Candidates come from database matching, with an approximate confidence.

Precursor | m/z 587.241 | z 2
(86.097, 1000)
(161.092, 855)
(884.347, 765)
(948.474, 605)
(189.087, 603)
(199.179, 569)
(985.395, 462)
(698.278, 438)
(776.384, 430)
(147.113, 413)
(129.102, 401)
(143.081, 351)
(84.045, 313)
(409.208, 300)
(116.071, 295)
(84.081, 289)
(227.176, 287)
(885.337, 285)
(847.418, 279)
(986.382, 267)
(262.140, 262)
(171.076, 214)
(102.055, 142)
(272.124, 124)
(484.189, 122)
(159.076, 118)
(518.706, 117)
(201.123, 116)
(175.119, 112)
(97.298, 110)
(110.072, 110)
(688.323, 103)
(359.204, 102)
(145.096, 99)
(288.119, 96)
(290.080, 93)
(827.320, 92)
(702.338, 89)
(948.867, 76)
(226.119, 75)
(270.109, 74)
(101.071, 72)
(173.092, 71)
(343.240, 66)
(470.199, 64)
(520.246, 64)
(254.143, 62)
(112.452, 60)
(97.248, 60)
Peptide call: TSTGEC[Carbamidomethyl]EFDK
Reliability: secure
Other possibilities: none close
Calculated mass: 1172.4656 Da | Intensity explained: 50% | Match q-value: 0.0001 | From protein: Putative sortilin (TGGT1_290160, S7UPZ2) | Stretches of unproven order: T1-S2, C6-E7
Labelled peaks:
| m/z | ion |
|---|---|
| 84.045 | immonium E-H2O |
| 84.081 | immonium K-NH3 |
| 102.055 | immonium E |
| 129.102 | y1-H2O |
| 147.113 | y1 |
| 161.092 | a2 |
| 171.076 | b2-H2O |
| 189.087 | b2 |
| 262.140 | y2 |
| 270.109 | int. TGE-H2O |
| 272.124 | b3-H2O |
| 288.119 | int. TGE |
| 409.208 | y3 |
| 484.189 | y8-H2O 2+ |
| 520.246 | y4-H2O |
| 698.278 | y5 |
| 827.320 | y6 |
| 884.347 | y7 |
| 985.395 | y8 |

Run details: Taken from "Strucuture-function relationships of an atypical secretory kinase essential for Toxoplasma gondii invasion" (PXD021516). Sampled organism(s): Toxoplasma gondii GT1. Toxoplasma gondii tachyzoites with the rhoptry kinase RON13 knocked down were compared with parental parasites. RON4 was immunoprecipitated and analysed by mass spectrometry to study the RON complex. The study aims to show how RON13 affects phosphorylation and invasion. RON4 immunoprecipitate run into SDS-PAGE gel, in-gel trypsin digestion, nanoLC (Easy nLC 1000, C18) on Q Exactive Plus Orbitrap. The proteins underwent trypsin digestion. Measured on Q Exactive Plus.